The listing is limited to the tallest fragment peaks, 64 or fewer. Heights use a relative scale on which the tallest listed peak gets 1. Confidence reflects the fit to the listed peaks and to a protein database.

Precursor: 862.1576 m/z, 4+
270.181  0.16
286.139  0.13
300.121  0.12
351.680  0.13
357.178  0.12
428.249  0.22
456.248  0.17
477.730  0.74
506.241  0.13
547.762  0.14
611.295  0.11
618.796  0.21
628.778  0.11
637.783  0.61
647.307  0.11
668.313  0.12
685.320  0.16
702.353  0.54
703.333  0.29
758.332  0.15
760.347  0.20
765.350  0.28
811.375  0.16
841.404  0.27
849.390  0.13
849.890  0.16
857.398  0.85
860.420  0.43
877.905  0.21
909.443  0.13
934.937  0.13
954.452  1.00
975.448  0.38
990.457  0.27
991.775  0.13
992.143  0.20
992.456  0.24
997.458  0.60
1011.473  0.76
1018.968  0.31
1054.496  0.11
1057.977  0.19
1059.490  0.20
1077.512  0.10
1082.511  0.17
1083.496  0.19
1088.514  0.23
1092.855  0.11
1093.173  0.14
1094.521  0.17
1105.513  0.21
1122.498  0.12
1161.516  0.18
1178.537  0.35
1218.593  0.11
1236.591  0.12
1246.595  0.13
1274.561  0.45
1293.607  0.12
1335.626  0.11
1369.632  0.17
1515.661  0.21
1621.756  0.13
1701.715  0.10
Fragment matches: 760.347 y8, 857.398 y9, 954.452 y10, 477.730 y10 2+, 1011.473 y11, 506.241 y11 2+, 1236.591 y13, 618.796 y13 2+, 1293.607 y14, 647.307 y14 2+, 1621.756 y18, 811.375 y18 2+, 997.458 y33 3+, 1059.490 y35 3+, 270.181 b3, 456.248 b5, 1105.513 b25 2+, 1246.595 b28 2+, 685.320 y7-H2O, 1122.498 y12-NH3, 428.249 a5, 286.139 int. VGE, 300.121 int. GEP(ox)
Interpretation: GLVGEP(ox)GPAGSKGESGNKGEP(ox)GSAGPQGPPGPSGEEGK (less likely, 30%) / other (more likely than not, 70%)
Measured neutral mass: 3444.601 Da

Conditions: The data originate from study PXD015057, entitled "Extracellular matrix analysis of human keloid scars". The material is from Homo sapiens. Sample conditions: material: dermis (de-epithelialized skin); extract: 4 M guanidine hydrochloride (integral ECM fraction). The peptides result from digestion with trypsin. Tandem mass spectra were obtained on Q Exactive.